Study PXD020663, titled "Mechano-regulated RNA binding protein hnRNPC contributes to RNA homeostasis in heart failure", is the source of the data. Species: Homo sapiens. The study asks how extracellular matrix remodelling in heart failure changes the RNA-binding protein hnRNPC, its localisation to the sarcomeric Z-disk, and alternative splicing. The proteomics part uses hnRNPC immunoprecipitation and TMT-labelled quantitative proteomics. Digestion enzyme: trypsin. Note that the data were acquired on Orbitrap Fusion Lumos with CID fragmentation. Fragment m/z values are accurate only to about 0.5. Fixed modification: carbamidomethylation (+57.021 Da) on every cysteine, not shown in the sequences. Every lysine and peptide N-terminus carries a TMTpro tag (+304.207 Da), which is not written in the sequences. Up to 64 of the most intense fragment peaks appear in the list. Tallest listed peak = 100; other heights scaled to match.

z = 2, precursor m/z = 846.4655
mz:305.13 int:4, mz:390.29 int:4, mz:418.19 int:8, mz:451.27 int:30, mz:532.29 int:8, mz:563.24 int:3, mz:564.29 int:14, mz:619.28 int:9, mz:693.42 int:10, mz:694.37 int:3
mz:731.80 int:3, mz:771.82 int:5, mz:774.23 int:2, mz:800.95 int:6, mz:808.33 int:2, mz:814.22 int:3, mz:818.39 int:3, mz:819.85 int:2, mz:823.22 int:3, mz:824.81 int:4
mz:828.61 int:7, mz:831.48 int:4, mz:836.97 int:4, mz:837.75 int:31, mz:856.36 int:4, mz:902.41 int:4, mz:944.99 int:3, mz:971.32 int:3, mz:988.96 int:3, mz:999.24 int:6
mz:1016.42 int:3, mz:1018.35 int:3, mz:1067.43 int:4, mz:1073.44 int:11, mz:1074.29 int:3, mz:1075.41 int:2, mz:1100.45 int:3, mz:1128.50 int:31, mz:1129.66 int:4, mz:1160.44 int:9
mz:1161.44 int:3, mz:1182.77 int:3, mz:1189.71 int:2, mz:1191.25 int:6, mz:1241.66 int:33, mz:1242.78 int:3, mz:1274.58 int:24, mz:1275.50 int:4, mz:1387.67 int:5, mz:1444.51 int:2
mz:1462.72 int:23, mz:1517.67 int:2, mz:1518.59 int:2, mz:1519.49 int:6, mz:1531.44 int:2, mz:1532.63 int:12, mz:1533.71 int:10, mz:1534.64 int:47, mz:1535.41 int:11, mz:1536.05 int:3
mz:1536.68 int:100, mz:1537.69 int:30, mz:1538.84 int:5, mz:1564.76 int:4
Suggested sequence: LNSGCYELK (99%)
PTMs: only the fixed ones
Molecular formula: C62[13C]14H124N14[15N]4O22S
Mass error: -2.7 ppm
Intensity explained: 42%
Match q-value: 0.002
From protein: Titin (TTN, Q8WZ42)
Neutral mass: 1690.916 Da
Stretches of unproven order: none
Identified fragments:
b8: 1241.66
prec-H2O^2: 837.75
b7: 1128.50
y1: 451.27
y8: 1274.58
y2: 564.29
y6: 1073.44
y3: 693.42
y7: 1160.44
b3: 619.28
b2: 532.29
b1: 418.19
b7 M+1: 1129.66
y4: 856.36
y8 M+1: 1275.50
a1: 390.29
y5: 1016.42
y3 M+1: 694.37
b8 M+1: 1242.78
a7: 1100.45
b5-H2O: 818.39
y6 M+1: 1074.29
y7 M+1: 1161.44
a5: 808.33